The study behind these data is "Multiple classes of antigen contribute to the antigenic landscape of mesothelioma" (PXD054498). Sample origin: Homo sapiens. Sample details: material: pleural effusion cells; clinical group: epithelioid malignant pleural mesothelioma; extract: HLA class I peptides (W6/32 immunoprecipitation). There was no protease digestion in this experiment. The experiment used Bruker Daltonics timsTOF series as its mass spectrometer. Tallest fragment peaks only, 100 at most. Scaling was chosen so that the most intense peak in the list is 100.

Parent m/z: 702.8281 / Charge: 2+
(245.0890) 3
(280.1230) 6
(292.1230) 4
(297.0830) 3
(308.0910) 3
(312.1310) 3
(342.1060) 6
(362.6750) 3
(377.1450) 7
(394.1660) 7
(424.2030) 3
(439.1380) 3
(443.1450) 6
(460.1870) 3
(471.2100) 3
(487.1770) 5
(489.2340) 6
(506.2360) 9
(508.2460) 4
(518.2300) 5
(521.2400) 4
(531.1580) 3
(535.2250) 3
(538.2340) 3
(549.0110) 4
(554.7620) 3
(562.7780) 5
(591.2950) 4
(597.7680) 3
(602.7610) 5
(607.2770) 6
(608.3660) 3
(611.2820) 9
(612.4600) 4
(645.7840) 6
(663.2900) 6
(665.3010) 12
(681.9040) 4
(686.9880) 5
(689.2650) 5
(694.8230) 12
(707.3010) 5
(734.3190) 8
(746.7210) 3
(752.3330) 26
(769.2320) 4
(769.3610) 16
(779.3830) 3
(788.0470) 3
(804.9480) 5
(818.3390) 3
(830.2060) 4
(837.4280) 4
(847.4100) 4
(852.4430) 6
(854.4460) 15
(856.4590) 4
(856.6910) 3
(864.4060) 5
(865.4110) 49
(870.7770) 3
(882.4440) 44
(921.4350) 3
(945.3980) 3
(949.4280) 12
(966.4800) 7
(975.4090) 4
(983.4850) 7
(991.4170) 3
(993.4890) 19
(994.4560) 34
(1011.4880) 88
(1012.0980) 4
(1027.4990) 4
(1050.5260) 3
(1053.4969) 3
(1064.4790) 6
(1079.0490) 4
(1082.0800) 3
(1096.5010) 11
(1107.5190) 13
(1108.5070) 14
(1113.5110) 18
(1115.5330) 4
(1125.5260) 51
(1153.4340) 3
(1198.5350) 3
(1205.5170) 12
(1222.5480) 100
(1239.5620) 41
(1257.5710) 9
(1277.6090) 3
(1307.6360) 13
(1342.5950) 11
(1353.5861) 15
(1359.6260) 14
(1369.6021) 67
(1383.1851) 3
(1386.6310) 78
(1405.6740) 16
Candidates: {"QYSRFSLENNF": "99%"}
Precursor mass error: -3.8 ppm
Share of listed intensity explained: 55%
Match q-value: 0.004
Stretches of unproven order: Q1-Y2, S3-S6
Fragment annotation: 280.12 y2 | 292.12 b2 | 377.15 y3-NH3 | 394.17 y3 | 471.21 int. LENN | 506.24 b8 2+ | 518.23 b4-NH3 | 554.76 b9-NH3 2+ | 611.28 b10-H2O 2+ | 665.30 b5-NH3 | 752.33 b6-NH3 | 769.36 b6 | 854.45 a7 | 864.41 b7-H2O | 865.41 b7-NH3 | 882.44 b7 | 983.49 a8 | 993.49 b8-H2O | 994.46 b8-NH3 | 1011.49 b8 | 1096.50 y9-NH3 | 1107.52 b9-H2O | 1108.51 b9-NH3 | 1113.51 y9 | 1125.53 b9 | 1222.55 b10-NH3 | 1239.56 b10